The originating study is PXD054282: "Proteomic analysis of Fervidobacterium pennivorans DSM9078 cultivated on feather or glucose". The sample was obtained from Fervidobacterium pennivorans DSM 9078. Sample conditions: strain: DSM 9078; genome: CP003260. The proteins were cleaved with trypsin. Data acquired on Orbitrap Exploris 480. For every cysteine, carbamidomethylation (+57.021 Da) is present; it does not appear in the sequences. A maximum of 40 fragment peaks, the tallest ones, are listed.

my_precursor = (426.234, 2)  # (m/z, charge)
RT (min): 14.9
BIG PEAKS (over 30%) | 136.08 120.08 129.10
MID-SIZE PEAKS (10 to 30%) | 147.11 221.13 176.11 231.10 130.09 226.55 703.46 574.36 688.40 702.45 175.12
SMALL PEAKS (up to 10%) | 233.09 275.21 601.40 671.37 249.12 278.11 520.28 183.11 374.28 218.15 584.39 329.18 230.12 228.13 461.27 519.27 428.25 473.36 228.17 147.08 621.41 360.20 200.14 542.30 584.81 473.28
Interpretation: YNLDKAK
Match probability: 99%
Chemical formula: C38H62N10O12 | Species: Fervidobacterium pennivorans | Measured neutral mass: 850.453 Da
Ion assignments:
136.08 imm Y
129.10 y1-H2O
147.11 y1
130.09 y1-NH3
574.36 y5
688.40 y6
671.37 y6-NH3
278.11 b2
218.15 y2
461.27 y4
428.25 internal LDKA
200.14 y2-H2O